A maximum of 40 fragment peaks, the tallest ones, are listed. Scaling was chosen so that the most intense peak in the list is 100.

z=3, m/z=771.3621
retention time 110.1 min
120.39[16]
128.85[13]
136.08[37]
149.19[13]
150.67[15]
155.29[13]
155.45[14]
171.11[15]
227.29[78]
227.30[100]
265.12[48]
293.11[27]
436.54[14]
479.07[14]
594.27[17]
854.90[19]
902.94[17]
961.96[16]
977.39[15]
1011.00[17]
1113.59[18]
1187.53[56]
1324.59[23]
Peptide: YEPTIGVEVHPLDFFTNC(+45.99)GK (strong, 90%)
Mods: methylthio (MMTS) blocking on C18; Precursor mass error: -0.4 ppm; Matched intensity: 47%; Bonds covered: 6 of 19; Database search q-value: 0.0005; Neutral mass: 2311.064 Da; Order taken from the database: Y1-E2, T4-I5, G6-V9, P11-L12, D13-K20
Fragment matches: y10 at 1187.53, a2 at 265.12, imm. Y at 136.08, b2 at 293.11, y11 at 1324.59, y15^2+ at 854.90, y10^2+ at 594.27, y16-NH3^2+ at 902.94, y17^2+ at 961.96, y8 at 977.39, int IG at 171.11

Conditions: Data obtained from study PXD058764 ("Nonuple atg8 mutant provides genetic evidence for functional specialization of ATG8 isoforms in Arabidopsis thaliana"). Source species: Arabidopsis thaliana. Experimental condition: strain: Col-0; material: seedlings, 7-day-old; extract: streptavidin pull-down of biotinylated proteins, on-bead trypsin digest. The proteins underwent trypsin digestion. The instrument was Orbitrap Exploris 480, and the fragmentation method was HCD.